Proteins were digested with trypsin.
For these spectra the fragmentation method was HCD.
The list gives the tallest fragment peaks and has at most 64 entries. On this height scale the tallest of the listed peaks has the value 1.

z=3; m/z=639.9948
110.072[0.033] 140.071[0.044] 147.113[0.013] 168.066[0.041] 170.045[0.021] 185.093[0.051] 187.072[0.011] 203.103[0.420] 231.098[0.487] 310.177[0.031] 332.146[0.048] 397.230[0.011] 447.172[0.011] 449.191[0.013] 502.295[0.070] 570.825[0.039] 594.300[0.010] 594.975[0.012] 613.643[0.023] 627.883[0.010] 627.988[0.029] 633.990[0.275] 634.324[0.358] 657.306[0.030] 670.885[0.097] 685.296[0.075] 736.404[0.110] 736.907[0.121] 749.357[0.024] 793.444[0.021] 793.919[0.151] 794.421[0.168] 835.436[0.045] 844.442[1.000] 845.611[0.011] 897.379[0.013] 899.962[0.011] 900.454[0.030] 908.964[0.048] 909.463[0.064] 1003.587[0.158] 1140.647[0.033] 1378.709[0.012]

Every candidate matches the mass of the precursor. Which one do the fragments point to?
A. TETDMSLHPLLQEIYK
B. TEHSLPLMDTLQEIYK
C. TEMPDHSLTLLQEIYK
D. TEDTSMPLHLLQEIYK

A. b and y ions with a match: 16 for A, 8 for B, 7 for C and 9 for D.

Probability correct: 99%
Ion assignments:
y1 147.113
y2 310.177
y6 793.444
y6^2 397.230
y8 1003.587
y8^2 502.295
y9 1140.647
y9^2 570.825
y11^2 670.885
y12^2 736.404
y13^2 793.919
y14^2 844.442
y15^2 908.964
b2 231.098
b3 332.146
b4 447.172
y14-H2O^2 835.436
y15-H2O^2 899.962
y15-NH3^2 900.454
b8-H2O 897.379
b8-H2O^2 449.191
a2 203.103
precursor-H2O^3 633.990
precursor-NH3^3 634.324
immonium H 110.072
y12^2+i 736.907
y13^2+i 794.421
y15^2+i 909.463